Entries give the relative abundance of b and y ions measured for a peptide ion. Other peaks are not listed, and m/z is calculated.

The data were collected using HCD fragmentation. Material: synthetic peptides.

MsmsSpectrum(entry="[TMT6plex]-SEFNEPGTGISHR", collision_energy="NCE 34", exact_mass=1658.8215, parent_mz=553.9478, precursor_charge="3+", masses=[175.12,200.11,256.65,285.16,312.18,317.20,335.69,364.20,399.21,412.72,446.24,512.29,534.27,569.32,593.31,670.36,707.36,727.38,824.44,836.40,953.48,990.47,1148.54], heights=[200,20,20,60,80,70,90,50,360,929,599,140,10,609,599,280,999,589,919,829,30,30,10], label=["y_1","y_3^2+","y_4^2+","y_5^2+","y_2","b_1","y_6^2+","y_7^2+","y_3","y_8^2+","b_2","y_4","y_10^2+","y_5","b_3","y_6","b_4","y_7","y_8","b_5","y_9","b_7","b_9"])

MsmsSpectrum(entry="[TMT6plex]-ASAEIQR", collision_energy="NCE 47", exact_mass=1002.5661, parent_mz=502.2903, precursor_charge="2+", masses=[175.12,301.21,303.18,388.24,416.26,459.28,545.30,588.32,616.34,701.40,703.37], heights=[799,130,70,180,200,450,30,999,40,70,80], label=["y_1","b_1","y_2","b_2","y_3","b_3","y_4","b_4","y_5","b_5","y_6"])

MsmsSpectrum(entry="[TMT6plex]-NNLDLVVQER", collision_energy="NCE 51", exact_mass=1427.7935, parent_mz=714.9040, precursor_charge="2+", masses=[175.12,304.16,344.21,432.22,458.26,531.29,571.34,630.36,686.37,743.44,799.45,858.47,898.52], heights=[460,60,280,40,380,40,120,20,999,60,100,10,10], label=["y_1","y_2","b_1","y_3","b_2","y_4","b_3","y_5","b_4","y_6","b_5","y_7","b_6"])

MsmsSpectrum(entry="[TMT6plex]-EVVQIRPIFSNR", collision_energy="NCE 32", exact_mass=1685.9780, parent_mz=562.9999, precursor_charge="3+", masses=[175.12,477.80,656.40,685.41,699.92,733.40,756.94], heights=[200,400,200,400,200,999,599], label=["y_1","b_6^2+","b_9^2+","b_4","b_10^2+","y_6","b_11^2+"])

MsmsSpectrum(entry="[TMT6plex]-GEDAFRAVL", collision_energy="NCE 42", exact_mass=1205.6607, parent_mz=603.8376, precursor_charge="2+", masses=[132.10,231.17,287.19,416.23,453.24,458.31,488.76,531.26,538.29,602.30,605.38,676.41,749.37,791.44], heights=[50,90,90,170,420,50,100,999,50,919,50,529,240,80], label=["y_1","y_2","b_1","b_2","b_6^2+","y_4","b_7^2+","b_3","b_8^2+","b_4","y_5","y_6","b_5","y_7"])

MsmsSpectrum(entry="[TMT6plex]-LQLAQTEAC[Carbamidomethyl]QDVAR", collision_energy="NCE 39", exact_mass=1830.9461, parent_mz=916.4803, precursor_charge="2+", masses=[175.12,246.16,343.25,345.22,460.25,471.31,584.40,655.43,783.49,819.38,884.54,1013.58,1049.47,1084.62,1177.53,1248.56,1361.65,1489.71], heights=[559,120,819,839,110,999,370,360,250,330,120,180,100,220,140,410,250,230], label=["y_1","y_2","b_1","y_3","y_4","b_2","b_3","b_4","b_5","y_7","b_6","b_7","y_9","b_8","y_10","y_11","y_12","y_13"])

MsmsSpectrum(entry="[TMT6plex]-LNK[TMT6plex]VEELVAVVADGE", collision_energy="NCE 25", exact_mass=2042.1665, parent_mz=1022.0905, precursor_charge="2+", masses=[320.11,391.15,490.21,589.28,642.90,660.32,692.43,727.95,777.49,827.02,862.54,913.62,920.05,948.56,1042.67,1171.71,1284.79,1383.86,1454.90,1553.97,1653.04], heights=[60,160,100,30,60,50,220,440,999,839,579,20,500,100,10,10,20,40,20,30,10], label=["y_3","y_4","y_5","y_6","b_7^2+","y_7","b_8^2+","b_9^2+","b_10^2+","b_11^2+","b_12^2+","b_4","b_13^2+","b_14^2+","b_5","b_6","b_7","b_8","b_9","b_10","b_11"])

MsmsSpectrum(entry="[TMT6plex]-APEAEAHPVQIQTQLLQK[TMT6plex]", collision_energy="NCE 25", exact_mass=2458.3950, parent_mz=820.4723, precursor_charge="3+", masses=[301.21,376.28,468.24,504.33,516.77,527.30,566.30,617.42,630.33,664.91,686.87,727.38,730.50,750.90,762.97,798.42,801.43,831.50,858.56,865.46,867.02,922.00,935.48,959.61,967.06,978.54,1042.57,1080.10,1087.67,1200.75,1328.81,1524.93], heights=[250,659,549,490,110,60,569,460,799,70,619,270,290,579,649,999,480,90,220,390,250,460,739,390,90,340,230,230,380,180,310,170], label=["b_1","y_1","b_7^2+","y_2","b_8^2+","b_3","b_9^2+","y_3","b_10^2+","y_9^2+","b_11^2+","b_5","y_4","b_12^2+","y_11^2+","b_6","b_13^2+","y_12^2+","y_5","b_14^2+","y_13^2+","b_15^2+","b_7","y_6","y_15^2+","b_16^2+","b_17^2+","y_17^2+","y_7","y_8","y_9","y_11"])

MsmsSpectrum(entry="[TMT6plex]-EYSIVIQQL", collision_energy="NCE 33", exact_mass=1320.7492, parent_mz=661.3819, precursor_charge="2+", masses=[132.10,260.16,359.21,388.22,501.30,522.28,609.31,722.39,821.46,934.54,1062.60], heights=[40,120,40,40,20,20,130,559,999,430,140], label=["y_1","y_2","b_1","y_3","y_4","b_2","b_3","b_4","b_5","b_6","b_7"])

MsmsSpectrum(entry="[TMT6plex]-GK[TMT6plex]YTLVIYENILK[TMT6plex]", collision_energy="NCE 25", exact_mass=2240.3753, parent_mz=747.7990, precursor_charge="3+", masses=[376.28,489.36,511.33,560.86,602.44,617.40,698.93,716.49,763.46,820.48,845.53,877.02,933.56,1008.59,1121.68], heights=[619,749,190,450,240,849,350,310,639,569,230,999,340,300,170], label=["y_1","y_2","b_5^2+","b_6^2+","y_3","b_7^2+","b_8^2+","y_4","b_9^2+","b_10^2+","y_5","b_11^2+","b_12^2+","y_6","y_7"])

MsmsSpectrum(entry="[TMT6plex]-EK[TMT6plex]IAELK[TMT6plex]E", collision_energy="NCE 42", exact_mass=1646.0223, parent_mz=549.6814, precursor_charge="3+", masses=[253.16,358.74,359.21,415.28,450.80,505.32,515.32,571.86,618.40,644.92,716.47,747.45,818.48,829.55,900.59,931.57,1029.63,1142.72], heights=[20,529,350,360,350,509,959,320,460,270,120,999,470,70,60,180,210,90], label=["y_2^2+","b_2^2+","b_1","b_3^2+","b_4^2+","y_2","b_5^2+","b_6^2+","y_3","y_7^2+","b_2","y_4","y_5","b_3","b_4","y_6","b_5","b_6"])

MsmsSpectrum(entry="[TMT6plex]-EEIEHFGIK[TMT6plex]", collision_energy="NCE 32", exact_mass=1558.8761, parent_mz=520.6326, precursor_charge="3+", masses=[347.23,359.21,376.28,415.76,434.22,488.26,489.36,507.76,536.27,546.38,592.81,601.34,693.45,730.38,830.51,867.44], heights=[20,20,380,140,999,110,150,150,220,949,30,160,609,989,40,130], label=["y_4^2+","b_1","y_1","y_5^2+","b_5^2+","b_2","y_2","b_6^2+","b_7^2+","y_3","b_8^2+","b_3","y_4","b_4","y_5","b_5"])

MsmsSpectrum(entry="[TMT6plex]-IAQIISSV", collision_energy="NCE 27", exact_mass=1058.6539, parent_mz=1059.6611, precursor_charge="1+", masses=[343.25,405.23,414.29,542.35,646.38,655.43,717.41,768.52,855.55,942.58], heights=[220,10,210,529,10,939,10,999,470,290], label=["b_1","y_4","b_2","b_3","y_6","b_4","y_7","b_5","b_6","b_7"])

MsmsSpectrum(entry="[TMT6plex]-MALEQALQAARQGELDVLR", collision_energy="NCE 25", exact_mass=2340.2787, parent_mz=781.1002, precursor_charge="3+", masses=[175.12,361.21,387.27,432.25,502.30,615.38,674.37,706.90,770.93,799.44,801.45,802.43,834.46,863.96,873.47,898.98,920.50,929.51,955.53,978.01,991.04,1027.55,1084.09,1085.61], heights=[255,92,754,61,20,143,71,92,51,31,51,41,163,265,61,82,20,82,71,999,133,153,173,31], label=["y_1","b_1","y_3","b_2","y_4","y_5","b_4","b_11^2+","b_12^2+","b_13^2+","y_7","b_5","y_15^2+","b_14^2+","b_6","y_16^2+","b_15^2+","y_8","y_17^2+","b_16^2+","y_18^2+","b_17^2+","b_18^2+","y_9"])